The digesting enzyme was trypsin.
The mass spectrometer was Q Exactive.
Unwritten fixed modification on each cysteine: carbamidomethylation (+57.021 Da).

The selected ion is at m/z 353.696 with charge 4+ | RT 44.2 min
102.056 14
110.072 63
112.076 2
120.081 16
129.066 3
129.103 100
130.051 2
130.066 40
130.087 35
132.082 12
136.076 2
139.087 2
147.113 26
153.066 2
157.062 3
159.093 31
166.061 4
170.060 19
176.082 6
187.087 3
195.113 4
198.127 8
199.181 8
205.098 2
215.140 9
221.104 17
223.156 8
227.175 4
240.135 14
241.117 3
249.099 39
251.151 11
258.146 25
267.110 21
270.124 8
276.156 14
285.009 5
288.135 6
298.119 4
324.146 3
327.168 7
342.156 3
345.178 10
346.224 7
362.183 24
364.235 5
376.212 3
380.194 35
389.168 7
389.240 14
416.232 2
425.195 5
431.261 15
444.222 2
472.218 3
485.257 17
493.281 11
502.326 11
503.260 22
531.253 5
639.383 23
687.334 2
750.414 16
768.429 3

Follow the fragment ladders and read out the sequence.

The precursor at m/z 353.696 with charge 4+ has a neutral mass of 1410.755 Da.

y ions, from the C-terminus, starting at water plus a proton (19.018):
y1 147.113: +128.095 = K
y2 276.156: +129.043 = E
y3 389.240: +113.084 = L/I
y4 502.326: +113.086 = L/I
y5 639.383: +137.057 = H
y6 768.429: +129.046 = E
Remainder from the last y ion to MH+: 643.33 = unidentified residues

b ions read from the N-terminal end; the starting point is a proton (1.007):
b? 345.178: +344.171 = unidentified residues
b? 531.253: +186.075 = W

Between the cleavages of b 531.253 and y 768.429, by the precursor mass: 113.09 = L/I

That gives <gap 344.171>WLEHLLEK; these steps do not settle the rest. L stands for leucine or isoleucine, which have the same mass.

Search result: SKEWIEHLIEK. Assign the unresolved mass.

- SKE: calculated 344.170, observed 344.171
The peptide's calculated mass is 1410.751 Da.

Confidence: firm
Marked peaks:
* 129.103 = y1-H2O
* 110.072 = H immonium
* 130.066 = y2-NH3 2+
* 249.099 = int(EH-H2O)
* 130.087 = y1-NH3
* 380.194 = int(IEH)
* 159.093 = W immonium
* 147.113 = y1
* 258.146 = y2-H2O
* 362.183 = int(IEH-H2O)
* 639.383 = y5
* 503.260 = b8-H2O 2+
* 267.110 = int(EH)
* 750.414 = y6-H2O
* 102.056 = E immonium
* 276.156 = y2
* 389.240 = y3
* 251.151 = int(HL)
* 493.281 = int(IEHL)
* 502.326 = y4
* 345.178 = b3
* 198.127 = b2-H2O
* 199.181 = int(LI-CO)
* 223.156 = int(HL-CO)
* 327.168 = b3-H2O
* 531.253 = b4
* 364.235 = int(HLI)
* 227.175 = int(LI)
* 768.429 = y6
* 444.222 = int(KEW)